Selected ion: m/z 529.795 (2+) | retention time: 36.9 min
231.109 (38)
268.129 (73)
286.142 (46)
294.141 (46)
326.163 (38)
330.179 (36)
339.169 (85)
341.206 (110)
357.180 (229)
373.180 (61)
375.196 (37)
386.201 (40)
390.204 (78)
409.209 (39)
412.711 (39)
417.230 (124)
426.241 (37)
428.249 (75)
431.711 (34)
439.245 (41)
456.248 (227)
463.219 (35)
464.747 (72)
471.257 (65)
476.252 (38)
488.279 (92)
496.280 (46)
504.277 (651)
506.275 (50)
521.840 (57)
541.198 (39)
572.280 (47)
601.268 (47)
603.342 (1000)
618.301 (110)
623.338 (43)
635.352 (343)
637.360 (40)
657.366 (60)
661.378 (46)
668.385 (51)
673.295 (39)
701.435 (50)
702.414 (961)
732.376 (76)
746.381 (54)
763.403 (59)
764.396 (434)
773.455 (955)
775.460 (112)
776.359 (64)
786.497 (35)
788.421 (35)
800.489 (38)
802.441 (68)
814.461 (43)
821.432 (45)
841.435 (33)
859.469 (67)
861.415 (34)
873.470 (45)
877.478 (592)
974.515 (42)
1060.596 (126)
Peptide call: N[Deamidated]GLAVVSIER, 65%
Neutral mass: 1057.575 Da
Interpreted peaks: b3-H2O (268.129), b3 (286.142), b4-H2O (339.169), b4 (357.180), a5 (428.249), b5 (456.248), y4 (504.277), y5 (603.342), y6 (702.414), y7 (773.455)

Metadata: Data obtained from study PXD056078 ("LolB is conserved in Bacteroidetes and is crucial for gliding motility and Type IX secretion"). The sample was obtained from Flavobacterium johnsoniae. The proteins underwent trypsin digestion. The mass spectrometer was timsTOF Pro.